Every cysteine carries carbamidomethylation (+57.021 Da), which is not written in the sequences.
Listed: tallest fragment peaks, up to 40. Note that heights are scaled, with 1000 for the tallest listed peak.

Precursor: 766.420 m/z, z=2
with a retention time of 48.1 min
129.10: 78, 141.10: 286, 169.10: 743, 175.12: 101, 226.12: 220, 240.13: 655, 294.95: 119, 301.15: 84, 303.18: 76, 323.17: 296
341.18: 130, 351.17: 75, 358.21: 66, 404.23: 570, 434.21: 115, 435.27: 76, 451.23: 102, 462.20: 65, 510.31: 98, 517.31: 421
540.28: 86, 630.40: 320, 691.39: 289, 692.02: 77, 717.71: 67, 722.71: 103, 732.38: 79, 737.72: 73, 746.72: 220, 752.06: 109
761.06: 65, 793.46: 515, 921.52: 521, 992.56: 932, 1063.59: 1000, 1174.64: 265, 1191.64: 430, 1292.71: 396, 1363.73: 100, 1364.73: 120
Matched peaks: a_2 = 141.10 | b_2 = 169.10 | y_1 = 175.12 | b_3 = 240.13 | internal ATQ = 301.15 | y_2 = 303.18 | b_4-H2O = 323.17 | b_4 = 341.18 | y_3 = 404.23 | internal AAQY = 434.21 | b_5-H2O = 451.23 | y_4 = 517.31 | b_6 = 540.28 | y_5 = 630.40 | y_6 = 793.46 | y_7 = 921.52 | y_8 = 992.56 | y_9 = 1063.59 | y_10-NH3 = 1174.64 | y_10 = 1191.64 | y_11 = 1292.71 | y_12 = 1363.73 | y_12 iso1 = 1364.73
Plausible peptides:
* PAATQAAQYLITQR (prob. 99%)
Calculated monoisotopic mass: 1530.8154 Da
Explained intensity: 81%
Bonds covered: 12 of 13
From protein: RNA-binding protein Nova-1 (NOVA1, P51513)
Measured neutral mass: 1530.825 Da
Order not fixed by the main ion series: P1-A2

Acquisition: The sample was obtained from Homo sapiens. Fragmentation mode: HCD.